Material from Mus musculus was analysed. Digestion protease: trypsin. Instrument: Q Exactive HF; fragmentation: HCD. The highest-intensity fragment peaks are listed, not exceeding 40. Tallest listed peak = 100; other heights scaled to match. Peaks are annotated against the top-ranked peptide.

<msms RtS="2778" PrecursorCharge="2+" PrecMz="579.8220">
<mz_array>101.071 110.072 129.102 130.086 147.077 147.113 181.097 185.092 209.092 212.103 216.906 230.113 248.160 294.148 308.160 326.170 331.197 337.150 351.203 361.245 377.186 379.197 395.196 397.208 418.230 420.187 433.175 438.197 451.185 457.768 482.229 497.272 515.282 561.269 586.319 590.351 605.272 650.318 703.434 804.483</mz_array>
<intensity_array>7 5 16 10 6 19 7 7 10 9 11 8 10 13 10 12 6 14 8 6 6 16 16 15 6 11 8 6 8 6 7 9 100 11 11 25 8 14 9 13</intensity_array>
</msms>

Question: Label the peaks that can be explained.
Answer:
| m/z | ion |
|---|---|
| 147.113 | y1 |
| 248.160 | y2 |
| 361.245 | y3 |
| 590.351 | y5 |
| 703.434 | y6 |
| 804.483 | y7 |
| 129.102 | y1-18 |
| 130.086 | y1-17 |
| 457.768 | y8-18(2+) |
| 209.092 | b2-18 |
| 337.150 | b3-18 |
| 438.197 | b4-18 |
| 101.071 | Imm-Q |

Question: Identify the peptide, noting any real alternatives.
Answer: {"EPQTITQLTK": "99%"}